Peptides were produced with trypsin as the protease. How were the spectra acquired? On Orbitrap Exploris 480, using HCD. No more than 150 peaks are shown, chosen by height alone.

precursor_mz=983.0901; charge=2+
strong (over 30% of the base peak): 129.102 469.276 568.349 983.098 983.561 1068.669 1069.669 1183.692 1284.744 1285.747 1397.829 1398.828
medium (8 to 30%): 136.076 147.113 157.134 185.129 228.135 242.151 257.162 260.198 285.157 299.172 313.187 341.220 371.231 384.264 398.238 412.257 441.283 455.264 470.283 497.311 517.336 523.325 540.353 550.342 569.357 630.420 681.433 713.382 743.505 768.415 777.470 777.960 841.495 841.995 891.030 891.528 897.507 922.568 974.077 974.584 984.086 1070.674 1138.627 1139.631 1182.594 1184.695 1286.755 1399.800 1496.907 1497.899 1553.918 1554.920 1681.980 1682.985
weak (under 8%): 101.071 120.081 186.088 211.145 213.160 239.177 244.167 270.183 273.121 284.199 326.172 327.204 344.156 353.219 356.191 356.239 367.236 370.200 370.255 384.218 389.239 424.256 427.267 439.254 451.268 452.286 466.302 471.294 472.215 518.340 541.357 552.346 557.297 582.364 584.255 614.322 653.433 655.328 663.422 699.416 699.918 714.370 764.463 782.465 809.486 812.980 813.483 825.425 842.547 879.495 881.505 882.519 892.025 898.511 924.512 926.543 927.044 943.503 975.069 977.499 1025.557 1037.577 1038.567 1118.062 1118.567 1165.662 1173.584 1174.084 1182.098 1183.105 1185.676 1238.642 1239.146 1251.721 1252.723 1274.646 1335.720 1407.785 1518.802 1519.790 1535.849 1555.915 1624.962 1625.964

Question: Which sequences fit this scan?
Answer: LAVGAGVLTDPEVLIKEIK [confident, 99%]

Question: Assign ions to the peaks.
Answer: y1-H2O 129.102, y1 147.113, a2 157.134, b2 185.129, int(GAG) 186.088, int(VL) 213.160, int(AVG) 228.135, y2 260.198, int(GVL) 270.183, b3 284.199, int(VGAG) 285.157, int(AVGA) 299.172, int(PEV) 326.172, b4 341.220, y3-H2O 371.231, a5 384.264, y3 389.239, b5 412.257, int(PEVL) 439.254, a6 441.283, b6-H2O 451.268, b6 469.276, b6 13C 470.283, y4 517.336, y4 13C 518.340, a7 540.353, a7 13C 541.357, b7-H2O 550.342, b7 568.349, b7 13C 569.357, y5 630.420, a8 653.433, b8-H2O 663.422, b8 681.433, y12 2+ 699.416, y12 2+ 13C 699.918, y6 743.505, b9-H2O 764.463, y14 2+ 777.470, y15 2+ 812.980, y15 2+ 13C 813.483, y16 2+ 841.495, y16 2+ 13C 841.995, b10-H2O 879.495, y17 2+ 891.030, y17 2+ 13C 891.528, y17 2+ 13C2 892.025, b10 897.507, b10 13C 898.511, y18 2+ 926.543, y18 2+ 13C 927.044, prec-H2O 2+ 974.077, prec-H2O 2+ 13C 974.584, y9 1068.669, y9 13C 1069.669, y9 13C2 1070.674, y10 1183.692, y10 13C 1184.695, y11 1284.744, y11 13C 1285.747, y11 13C2 1286.755, y12 1397.829, y12 13C 1398.828, y13 1496.907, y13 13C 1497.899, y14 1553.918, y14 13C 1554.920, y14 13C2 1555.915, y15 1624.962, y15 13C 1625.964, y16 1681.980, y16 13C 1682.985

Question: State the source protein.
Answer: Adenylosuccinate synthetase (purA, Q6LXC0, Methanococcus maripaludis), residues 68 to 86.